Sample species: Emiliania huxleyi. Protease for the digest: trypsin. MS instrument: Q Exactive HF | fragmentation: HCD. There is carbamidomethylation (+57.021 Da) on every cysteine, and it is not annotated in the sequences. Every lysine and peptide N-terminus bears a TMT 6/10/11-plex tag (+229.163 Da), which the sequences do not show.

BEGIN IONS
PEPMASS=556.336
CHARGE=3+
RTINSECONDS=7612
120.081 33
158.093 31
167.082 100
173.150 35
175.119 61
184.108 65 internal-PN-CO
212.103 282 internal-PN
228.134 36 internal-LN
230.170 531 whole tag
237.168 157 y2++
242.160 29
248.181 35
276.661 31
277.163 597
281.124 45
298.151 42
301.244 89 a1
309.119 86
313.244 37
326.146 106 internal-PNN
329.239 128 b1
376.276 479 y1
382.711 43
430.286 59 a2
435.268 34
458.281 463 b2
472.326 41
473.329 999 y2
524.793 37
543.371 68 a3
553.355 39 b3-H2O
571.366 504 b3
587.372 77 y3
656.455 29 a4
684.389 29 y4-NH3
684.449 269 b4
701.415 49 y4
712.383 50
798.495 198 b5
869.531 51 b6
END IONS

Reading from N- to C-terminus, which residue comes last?
Lysine, symbol K.

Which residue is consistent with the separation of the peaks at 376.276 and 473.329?
The gap equals 97.053 and corresponds to proline (P), which has a residue mass of 97.053.

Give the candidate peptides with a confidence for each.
{"VELLNAPNNPK": "near certain, 99%"}

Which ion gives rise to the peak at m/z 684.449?
What appears at m/z 684.449 is b4, namely the first 4 residues (VELL), charge 1+.

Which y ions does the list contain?
y1, y2, y3 and y4.

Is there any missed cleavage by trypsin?
No.